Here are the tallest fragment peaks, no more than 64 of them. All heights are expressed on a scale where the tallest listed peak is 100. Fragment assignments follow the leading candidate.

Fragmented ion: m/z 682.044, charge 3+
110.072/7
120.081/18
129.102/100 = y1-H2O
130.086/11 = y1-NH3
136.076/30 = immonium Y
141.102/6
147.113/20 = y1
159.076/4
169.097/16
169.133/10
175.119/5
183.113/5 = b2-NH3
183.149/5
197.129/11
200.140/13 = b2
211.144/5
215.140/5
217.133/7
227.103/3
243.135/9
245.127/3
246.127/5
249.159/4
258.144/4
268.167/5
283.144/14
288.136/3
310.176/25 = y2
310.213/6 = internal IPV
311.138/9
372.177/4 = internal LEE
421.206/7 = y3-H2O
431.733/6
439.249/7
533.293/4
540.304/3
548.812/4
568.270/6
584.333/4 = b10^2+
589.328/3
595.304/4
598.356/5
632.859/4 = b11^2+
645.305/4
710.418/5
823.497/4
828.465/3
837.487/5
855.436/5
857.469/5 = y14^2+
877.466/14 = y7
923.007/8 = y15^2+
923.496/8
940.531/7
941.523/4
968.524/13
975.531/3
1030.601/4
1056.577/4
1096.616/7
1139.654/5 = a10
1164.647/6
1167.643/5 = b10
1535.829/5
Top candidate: AKMDELRPLIPVLEEYK (prob. 90%)
Mods: none
Chemical formula: C93H154N22O27S
Calculated monoisotopic mass: 2043.1074 Da
Intensity explained: 48%
Bond coverage: 6 of 16
Measured neutral mass: 2043.110 Da
Order not shown by the fragments: A1-K2, D4-I10, V12-E15

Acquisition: Sample details: run type: standard. Peptide fragmentation: HCD. Origin: chemical peptide synthesis.